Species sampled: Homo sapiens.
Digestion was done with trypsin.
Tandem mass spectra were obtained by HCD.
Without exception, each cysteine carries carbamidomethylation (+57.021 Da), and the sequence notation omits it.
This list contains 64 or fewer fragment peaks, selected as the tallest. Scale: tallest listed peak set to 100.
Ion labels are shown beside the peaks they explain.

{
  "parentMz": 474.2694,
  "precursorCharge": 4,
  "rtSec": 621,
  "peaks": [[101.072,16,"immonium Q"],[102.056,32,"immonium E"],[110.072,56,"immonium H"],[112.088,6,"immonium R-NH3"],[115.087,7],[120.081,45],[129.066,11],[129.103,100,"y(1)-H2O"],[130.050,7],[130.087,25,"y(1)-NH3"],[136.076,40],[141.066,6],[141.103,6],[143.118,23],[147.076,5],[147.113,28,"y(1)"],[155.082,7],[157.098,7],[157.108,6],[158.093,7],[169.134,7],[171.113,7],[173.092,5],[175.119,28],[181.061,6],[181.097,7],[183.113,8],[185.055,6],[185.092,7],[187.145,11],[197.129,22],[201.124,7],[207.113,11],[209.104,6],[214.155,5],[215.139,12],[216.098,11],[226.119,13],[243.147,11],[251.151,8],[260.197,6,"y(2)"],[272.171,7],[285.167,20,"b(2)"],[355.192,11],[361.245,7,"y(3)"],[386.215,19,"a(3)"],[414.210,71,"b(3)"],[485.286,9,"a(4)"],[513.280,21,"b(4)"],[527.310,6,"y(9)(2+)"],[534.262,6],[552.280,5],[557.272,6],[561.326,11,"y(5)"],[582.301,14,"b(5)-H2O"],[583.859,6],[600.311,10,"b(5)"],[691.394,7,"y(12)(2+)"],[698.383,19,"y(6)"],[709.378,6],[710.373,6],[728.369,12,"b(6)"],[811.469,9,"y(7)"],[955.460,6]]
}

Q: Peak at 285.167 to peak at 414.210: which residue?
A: The spacing of 129.043 matches glutamate (E), whose residue mass is 129.043.

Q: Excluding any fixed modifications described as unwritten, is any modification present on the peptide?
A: Negative.

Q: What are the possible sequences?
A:
  RQEVSQLNKIHAETLK - firm, 99%

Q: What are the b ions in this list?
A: b2, b3, b4, b5 and b6.

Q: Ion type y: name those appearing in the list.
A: y1, y2, y3, y5, y6, y7, y9 and y12.